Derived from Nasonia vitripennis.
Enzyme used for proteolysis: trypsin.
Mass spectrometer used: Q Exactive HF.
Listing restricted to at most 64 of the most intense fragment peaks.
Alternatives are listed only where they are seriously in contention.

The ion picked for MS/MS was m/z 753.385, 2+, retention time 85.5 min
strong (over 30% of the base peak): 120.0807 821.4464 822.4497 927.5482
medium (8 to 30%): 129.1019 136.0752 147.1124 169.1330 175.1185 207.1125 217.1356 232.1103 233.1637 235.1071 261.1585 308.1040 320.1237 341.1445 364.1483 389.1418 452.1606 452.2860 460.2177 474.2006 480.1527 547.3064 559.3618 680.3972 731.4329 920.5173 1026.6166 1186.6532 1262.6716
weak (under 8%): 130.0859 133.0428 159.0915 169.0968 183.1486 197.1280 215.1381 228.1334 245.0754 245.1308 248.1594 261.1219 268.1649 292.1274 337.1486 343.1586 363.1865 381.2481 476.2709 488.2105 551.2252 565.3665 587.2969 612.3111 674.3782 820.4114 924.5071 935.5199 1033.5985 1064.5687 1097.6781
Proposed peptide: N[Deamidated]GFC[Carbamidomethyl]VPVAIALDTK (0.98)
Elemental formula: C67H108N16O21S
Monoisotopic mass: 1504.7596 Da
Cleavages seen: 9 of 13
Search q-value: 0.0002
Observed mass: 1504.755 Da
Fragment ions: 147.1124 [y1]; 248.1594 [y2]; 363.1865 [y3]; 476.2709 [y4]; 547.3064 [y5]; 731.4329 [y7]; 927.5482 [y9]; 1026.6166 [y10]; 1186.6532 [y11]; 320.1237 [b3]; 480.1527 [b4]; 129.1019 [y1-18]; 130.0859 [y1-17]; 292.1274 [a3]; 452.1606 [a4]; 268.1649 [int. PVA]; 381.2481 [int. PVAI]; 452.2860 [int. PVAIA]; 565.3665 [int. PVAIAL]; 120.0807 [Imm-F]; 133.0428 [Imm-C(cam)]